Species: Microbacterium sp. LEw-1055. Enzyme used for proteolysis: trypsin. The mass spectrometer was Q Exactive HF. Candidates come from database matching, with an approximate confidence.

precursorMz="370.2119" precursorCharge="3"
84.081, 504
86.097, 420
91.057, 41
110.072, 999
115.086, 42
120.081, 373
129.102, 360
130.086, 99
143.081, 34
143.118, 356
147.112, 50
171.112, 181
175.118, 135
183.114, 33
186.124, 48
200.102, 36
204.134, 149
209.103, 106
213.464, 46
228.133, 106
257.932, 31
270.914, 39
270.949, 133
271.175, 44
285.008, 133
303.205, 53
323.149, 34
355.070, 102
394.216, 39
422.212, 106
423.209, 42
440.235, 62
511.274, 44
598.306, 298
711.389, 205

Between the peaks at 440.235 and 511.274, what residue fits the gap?
Subtraction gives 71.039, which matches the residue mass of alanine (A) (71.037).

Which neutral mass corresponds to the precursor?
The m/z less the proton mass (1.00728), all multiplied by 3, is 1107.614 Da.

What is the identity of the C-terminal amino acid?
Arginine, R.

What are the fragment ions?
[(86.097, "imm L/I"), (110.072, "imm H"), (115.086, "internal-AA-28"), (143.081, "internal-AA"), (143.118, "a2"), (171.112, "b2"), (175.118, "y1"), (200.102, "internal-AAG"), (209.103, "internal-HA"), (228.133, "internal-AGV"), (423.209, "y4-17"), (440.235, "y4"), (511.274, "y5"), (598.306, "y6"), (711.389, "y7")]

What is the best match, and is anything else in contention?
VAAGVLSAGHAR - very high

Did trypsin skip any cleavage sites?
Missed cleavages: none.